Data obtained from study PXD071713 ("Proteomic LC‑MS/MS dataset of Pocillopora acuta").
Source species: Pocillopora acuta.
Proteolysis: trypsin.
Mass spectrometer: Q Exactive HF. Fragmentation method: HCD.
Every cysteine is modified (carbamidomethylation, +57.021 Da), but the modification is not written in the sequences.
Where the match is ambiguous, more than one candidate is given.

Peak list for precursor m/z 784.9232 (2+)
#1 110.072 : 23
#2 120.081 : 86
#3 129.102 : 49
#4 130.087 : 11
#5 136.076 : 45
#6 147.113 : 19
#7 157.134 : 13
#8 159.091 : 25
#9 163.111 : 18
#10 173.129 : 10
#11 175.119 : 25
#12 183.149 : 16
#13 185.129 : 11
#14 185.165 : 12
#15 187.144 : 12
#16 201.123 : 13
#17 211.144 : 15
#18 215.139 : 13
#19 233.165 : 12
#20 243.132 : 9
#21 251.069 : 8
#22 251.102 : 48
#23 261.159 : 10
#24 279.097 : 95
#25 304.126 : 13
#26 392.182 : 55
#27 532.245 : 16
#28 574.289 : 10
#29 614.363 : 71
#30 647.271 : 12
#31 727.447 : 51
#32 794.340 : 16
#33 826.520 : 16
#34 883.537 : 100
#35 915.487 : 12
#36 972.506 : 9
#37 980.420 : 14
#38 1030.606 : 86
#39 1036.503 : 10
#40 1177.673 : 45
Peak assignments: y(1) (175.12); y(6) (614.36); y(7) (727.45); y(8) (826.52); y(9) (883.54); y(10) (1030.61); y(11) (1177.67); b(2) (279.10); b(3) (392.18); a(2) (251.10); internal IA-CO (157.13); internal SI-CO (173.13); internal LP-CO (183.15); internal IA (185.13); internal SI (201.12); internal LP (211.14); internal LF-CO (233.17); internal LF (261.16); immonium F (120.08); immonium Y (136.08)
Possible peptides:
- DYLFFGVLPASIAR | good
Chemical formula: C76H113N17O19
Calculated monoisotopic mass: 1567.8399 Da
Precursor mass error: -5.1 ppm
Matched intensity: 73%
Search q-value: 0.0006
Measured neutral mass: 1567.832 Da
Order not fixed by the main ion series: D1-Y2, P9-A13